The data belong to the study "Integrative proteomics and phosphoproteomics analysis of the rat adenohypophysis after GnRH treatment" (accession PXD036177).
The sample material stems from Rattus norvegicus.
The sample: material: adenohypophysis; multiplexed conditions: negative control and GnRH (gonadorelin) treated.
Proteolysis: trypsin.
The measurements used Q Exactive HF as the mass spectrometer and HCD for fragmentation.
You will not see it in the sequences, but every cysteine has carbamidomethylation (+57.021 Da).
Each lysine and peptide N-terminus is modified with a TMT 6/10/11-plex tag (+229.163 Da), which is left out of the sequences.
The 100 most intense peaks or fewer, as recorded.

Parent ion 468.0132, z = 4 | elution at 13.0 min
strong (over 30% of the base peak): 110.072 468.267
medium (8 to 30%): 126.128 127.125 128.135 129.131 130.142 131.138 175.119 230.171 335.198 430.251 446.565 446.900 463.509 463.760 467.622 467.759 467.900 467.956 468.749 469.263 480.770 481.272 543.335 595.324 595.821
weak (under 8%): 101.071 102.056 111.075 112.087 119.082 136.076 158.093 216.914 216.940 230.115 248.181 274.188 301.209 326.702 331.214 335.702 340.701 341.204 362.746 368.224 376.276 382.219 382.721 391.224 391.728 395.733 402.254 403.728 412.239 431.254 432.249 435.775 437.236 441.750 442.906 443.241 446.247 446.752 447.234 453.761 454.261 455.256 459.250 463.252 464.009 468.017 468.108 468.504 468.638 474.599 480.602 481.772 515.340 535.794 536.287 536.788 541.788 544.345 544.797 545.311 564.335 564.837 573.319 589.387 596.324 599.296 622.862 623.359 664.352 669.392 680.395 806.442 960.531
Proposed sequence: AEIHTQPSDKER
Estimated confidence: 99%
Formula: C74[13C]8H135N21[15N]2O26
Calculated monoisotopic mass: 1868.0158 Da
Share of listed intensity explained: 52%
Cleavages seen: 8 of 11
Source protein: Integrin subunit alpha 6 (Itga6, G3V667)
Residues the ladder does not order: P7-D9, K10-E11
Annotation: 175.119 is y1+, 331.214 is y3++, 960.531 is y6+, 480.770 is y6++, 544.797 is y7++, 595.324 is y8++, 442.906 is y9+++, 480.602 is y10+++, 301.209 is b1+, 430.251 is b2+, 543.335 is b3+, 680.395 is b4+, 340.701 is b4++, 391.224 is b5++, 455.256 is b6++, 158.093 is y1-NH3+, 535.794 is y7-H2O++, 536.287 is y7-NH3++, 412.239 is b2-H2O+, 382.219 is b5-H2O++, 446.247 is b6-H2O++, 402.254 is a2+, 515.340 is a3+, 463.509 is precursor-H2O++++, 463.760 is precursor-NH3++++, 230.115 is int TQ, 101.071 is immonium Q, 102.056 is immonium E, 110.072 is immonium H, 112.087 is immonium R-NH3, 230.171 is cleaved tag, 126.128 is tag reporter, 127.125 is tag reporter, 128.135 is tag reporter, 129.131 is tag reporter, 130.142 is tag reporter, 131.138 is tag reporter, 111.075 is immonium H M+1, 341.204 is b4++ M+1, 382.721 is b5-H2O++ M+1, 391.728 is b5++ M+1, 431.254 is b2+ M+1, 443.241 is y9+++ M+1, 446.752 is b6-H2O++ M+1, 464.009 is precursor-NH3++++ M+1, 481.272 is y6++ M+1, 481.772 is y6++ M+2, 536.788 is y7-NH3++ M+1, 595.821 is y8++ M+1, 596.324 is y8++ M+2